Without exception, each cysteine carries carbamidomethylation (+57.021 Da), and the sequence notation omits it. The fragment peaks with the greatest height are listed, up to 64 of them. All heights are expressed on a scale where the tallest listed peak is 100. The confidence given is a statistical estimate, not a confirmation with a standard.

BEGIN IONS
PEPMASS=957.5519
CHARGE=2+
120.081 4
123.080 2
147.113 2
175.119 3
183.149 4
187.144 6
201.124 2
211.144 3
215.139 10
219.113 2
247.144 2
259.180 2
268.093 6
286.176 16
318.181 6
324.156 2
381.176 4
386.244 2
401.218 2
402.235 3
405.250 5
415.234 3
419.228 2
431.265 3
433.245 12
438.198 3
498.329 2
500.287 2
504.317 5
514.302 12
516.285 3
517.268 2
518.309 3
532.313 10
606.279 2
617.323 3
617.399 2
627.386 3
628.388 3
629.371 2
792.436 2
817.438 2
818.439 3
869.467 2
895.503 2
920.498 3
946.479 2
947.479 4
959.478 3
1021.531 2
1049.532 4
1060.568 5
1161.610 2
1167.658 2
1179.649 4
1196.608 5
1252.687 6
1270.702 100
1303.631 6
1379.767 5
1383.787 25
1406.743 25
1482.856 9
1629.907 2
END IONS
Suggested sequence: TLAFVLPILESLTNGPTK [high, 99%]
Modified residues: none
Precursor mass error: +1.0 ppm
Bond coverage: 10 of 17
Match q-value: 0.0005
Assigned peaks: 120.081 is immonium F | 147.113 is y1 | 187.144 is a2 | 215.139 is b2 | 286.176 is b3 | 318.181 is internal AFV | 402.235 is y4 | 405.250 is a4 | 415.234 is b4-H2O | 431.265 is internal LAFV | 433.245 is b4 | 504.317 is a5 | 514.302 is b5-H2O | 516.285 is y5 | 532.313 is b5 | 617.323 is y6 | 627.386 is b6-H2O | 817.438 is y8 | 946.479 is y9 | 1252.687 is y12-NH3

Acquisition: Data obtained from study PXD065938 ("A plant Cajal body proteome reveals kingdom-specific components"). The sample analysed here came from Nicotiana benthamiana. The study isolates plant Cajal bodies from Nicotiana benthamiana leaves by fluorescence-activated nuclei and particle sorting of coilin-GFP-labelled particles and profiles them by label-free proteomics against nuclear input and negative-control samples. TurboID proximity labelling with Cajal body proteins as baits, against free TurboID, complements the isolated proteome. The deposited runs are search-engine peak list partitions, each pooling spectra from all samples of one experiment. Enzymatic digestion was performed using trypsin. Fragments with a clear isotope pattern were recalculated as singly charged ions.